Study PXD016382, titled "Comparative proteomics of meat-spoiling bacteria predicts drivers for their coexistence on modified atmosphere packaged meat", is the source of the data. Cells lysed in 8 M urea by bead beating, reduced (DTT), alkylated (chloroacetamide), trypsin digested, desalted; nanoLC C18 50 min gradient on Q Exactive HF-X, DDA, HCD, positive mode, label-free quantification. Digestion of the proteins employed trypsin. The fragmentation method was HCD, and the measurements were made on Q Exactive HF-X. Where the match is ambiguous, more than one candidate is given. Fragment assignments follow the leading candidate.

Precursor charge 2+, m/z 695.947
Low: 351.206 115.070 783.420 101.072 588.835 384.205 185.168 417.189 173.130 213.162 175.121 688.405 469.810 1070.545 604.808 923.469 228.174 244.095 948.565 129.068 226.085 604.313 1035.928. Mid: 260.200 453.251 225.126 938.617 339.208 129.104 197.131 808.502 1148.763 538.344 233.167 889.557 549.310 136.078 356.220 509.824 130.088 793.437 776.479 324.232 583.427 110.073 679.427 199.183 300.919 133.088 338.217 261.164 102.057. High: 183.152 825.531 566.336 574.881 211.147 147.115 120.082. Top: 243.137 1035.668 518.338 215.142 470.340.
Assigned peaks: {"y_1+ +K": 147.115, "y_2+ +L": 260.200, "y_4+ +PI": 470.340, "y_5+ +I": 583.427, "y_7+ +QN": 825.531, "y_8+ +I": 938.617, "y_8++": 469.810, "y_9+ +P": 1035.668, "y_9++": 518.338, "y_10+ +L": 1148.763, "y_10++": 574.881, "b_2+ +EI": 243.137, "b_3+ +L": 356.220, "y_1-H2O+": 129.104, "y_1-NH3+": 130.088, "y_7-NH3+": 808.502, "y_9-NH3++": 509.824, "b_2-H2O+": 225.126, "a_1+": 102.057, "a_2+": 215.142, "internal LP-CO": 183.152, "internal LP": 211.147, "internal ILP": 324.232, "internal PIQ": 339.208, "internal PIQN": 453.251, "internal PIQNI": 566.336, "imm. Q": 101.072}
Interpretation: EILPIQNIPILK - 99%
PTMs: none | Calculated monoisotopic mass: 1389.8595 Da | Intensity explained: 81% | Bond coverage: 8 of 11 | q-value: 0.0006 | From protein: Ethanolamine ammonia-lyase reactivating factor EutA (eutA, A0AAW9JQH7) | Residues: 334-345 | Organism: Carnobacterium maltaromaticum | Precursor neutral mass: 1389.879 Da